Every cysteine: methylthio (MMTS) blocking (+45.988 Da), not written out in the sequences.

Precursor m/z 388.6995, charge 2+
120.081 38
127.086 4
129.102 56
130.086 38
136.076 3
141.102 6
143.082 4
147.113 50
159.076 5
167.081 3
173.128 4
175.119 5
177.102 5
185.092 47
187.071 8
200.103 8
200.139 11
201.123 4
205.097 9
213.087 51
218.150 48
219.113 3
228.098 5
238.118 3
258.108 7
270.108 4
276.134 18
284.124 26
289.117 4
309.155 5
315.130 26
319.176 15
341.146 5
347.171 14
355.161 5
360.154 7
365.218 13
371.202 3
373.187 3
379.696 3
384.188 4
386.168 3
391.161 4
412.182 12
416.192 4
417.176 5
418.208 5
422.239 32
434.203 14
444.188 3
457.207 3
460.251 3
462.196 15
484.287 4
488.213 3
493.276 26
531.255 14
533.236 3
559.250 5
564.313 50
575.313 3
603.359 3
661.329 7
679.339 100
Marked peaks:
147.113	y1+ +K
218.150	y2+ +A
365.218	y3+ +F
422.239	y4+ +G
493.276	y5+ +A
564.313	y6+ +A
679.339	y7+ +D
213.087	b2+ +PD
284.124	b3+ +A
355.161	b4+ +A
412.182	b5+ +G
559.250	b6+ +F
129.102	y1-H2O+
130.086	y1-NH3+
200.139	y2-H2O+
201.123	y2-NH3+
661.329	y7-H2O+
185.092	a2+
384.188	a5+
531.255	a6+
379.696	prec-H2O++
143.082	internal-AA
159.076	internal-DA-CO
177.102	internal-GF-CO
187.071	internal-DA
200.103	internal-AAG
205.097	internal-GF
219.113	internal-FA
258.108	internal-DAA
276.134	internal-AGF
315.130	internal-DAAG
347.171	internal-AAGF
120.081	imm. F
Proposed sequence: PDAAGFAK, very strong, 99%
Mods: none; Precursor error: -2.6 ppm; Cleavages seen: 7 of 7; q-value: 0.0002; Source protein: Uncharacterized protein (AXG93_4831s1400, A0A176W8N4); Residues: 24-31; Protein's organism: Marchantia polymorpha; Precursor neutral mass: 775.384 Da

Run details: Sample organism: Marchantia polymorpha. Digestion was done with trypsin. Fragment spectra were generated by HCD and measured on Orbitrap Exploris 480.